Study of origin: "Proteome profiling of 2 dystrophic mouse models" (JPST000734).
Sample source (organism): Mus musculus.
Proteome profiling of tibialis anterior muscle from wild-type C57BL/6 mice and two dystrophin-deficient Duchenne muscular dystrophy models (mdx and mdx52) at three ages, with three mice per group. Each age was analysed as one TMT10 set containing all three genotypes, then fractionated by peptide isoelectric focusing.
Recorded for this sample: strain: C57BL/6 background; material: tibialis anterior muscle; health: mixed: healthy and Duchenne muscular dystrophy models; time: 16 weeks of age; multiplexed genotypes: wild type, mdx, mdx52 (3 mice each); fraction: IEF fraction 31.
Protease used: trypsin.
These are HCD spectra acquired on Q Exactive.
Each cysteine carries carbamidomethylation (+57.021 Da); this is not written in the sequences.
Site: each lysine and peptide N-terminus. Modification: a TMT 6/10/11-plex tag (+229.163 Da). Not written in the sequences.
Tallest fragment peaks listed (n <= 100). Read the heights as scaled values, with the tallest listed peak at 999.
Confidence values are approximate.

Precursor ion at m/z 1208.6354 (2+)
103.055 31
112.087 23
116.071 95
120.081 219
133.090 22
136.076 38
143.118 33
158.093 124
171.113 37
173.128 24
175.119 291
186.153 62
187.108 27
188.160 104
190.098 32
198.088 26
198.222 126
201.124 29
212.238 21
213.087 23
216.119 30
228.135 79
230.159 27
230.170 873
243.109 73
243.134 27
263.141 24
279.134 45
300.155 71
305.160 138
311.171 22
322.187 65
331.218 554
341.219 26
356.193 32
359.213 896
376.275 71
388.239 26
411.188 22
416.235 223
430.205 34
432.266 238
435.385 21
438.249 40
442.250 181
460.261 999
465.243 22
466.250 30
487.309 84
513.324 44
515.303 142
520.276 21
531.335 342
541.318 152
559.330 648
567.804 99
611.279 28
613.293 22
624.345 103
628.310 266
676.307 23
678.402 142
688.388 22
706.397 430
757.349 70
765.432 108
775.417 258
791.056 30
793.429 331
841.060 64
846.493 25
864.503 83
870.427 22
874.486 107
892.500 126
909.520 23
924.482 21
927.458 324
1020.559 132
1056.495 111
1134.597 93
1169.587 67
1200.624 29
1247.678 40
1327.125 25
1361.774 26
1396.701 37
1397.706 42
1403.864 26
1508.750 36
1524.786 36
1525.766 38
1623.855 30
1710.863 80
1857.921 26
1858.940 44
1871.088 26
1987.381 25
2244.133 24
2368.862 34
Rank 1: ETVFSVQNLIEGLEYE(me)FR
Conf.: fairly confident, 90%
Other possibilities: none found
Modified residues: methylation on E16; Elemental formula: C108[13C]4H171N24[15N]O34; Theoretical neutral mass: 2415.2525 Da; Cleavages seen: 17 of 17; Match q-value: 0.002; Organism: Mus musculus; Order not shown by the fragments: none
Interpreted peaks: 460.26 [b2] | 359.21 [b1] | 230.17 [tag ion] | 559.33 [b3] | 331.22 [a1] | 706.40 [b4] | 531.34 [a3] | 793.43 [b5] | 927.46 [y7] | 175.12 [y1] | 628.31 [y4] | 775.42 [b5-18] | 432.27 [a2] | 120.08 [immonium F] | 442.25 [b2-18] | 541.32 [b3-18] | 678.40 [a4] | 305.16 [y2-17] | 1020.56 [b7] | 892.50 [b6] | 158.09 [y1-17] | 1056.50 [y8] | 765.43 [a5] | 874.49 [b6-18] | 1134.60 [b8] | 864.50 [a6] | 1710.86 [y14] | 228.14 [internal VQ] | 243.11 [internal QN] | 300.16 [internal IEG] | 757.35 [y5] | 1169.59 [y9] | 322.19 [y2] | 1858.94 [y15 13C] | 1397.71 [y11 13C] | 1247.68 [b9] | 136.08 [immonium Y] | 1396.70 [y11] | 171.11 [internal GL] | 1524.79 [y12] | 143.12 [internal GL-28] | 356.19 [internal QNL] | 1623.86 [y13] | 201.12 [internal TV] | 611.28 [y4-17] | 243.13 [internal IE] | 187.11 [internal SV] | 341.22 [internal NLI] | 1857.92 [y15] | 173.13 [internal TV-28] | 112.09 [immonium R-17] | 465.24 [y3] | 870.43 [y6] | 688.39 [b4-18]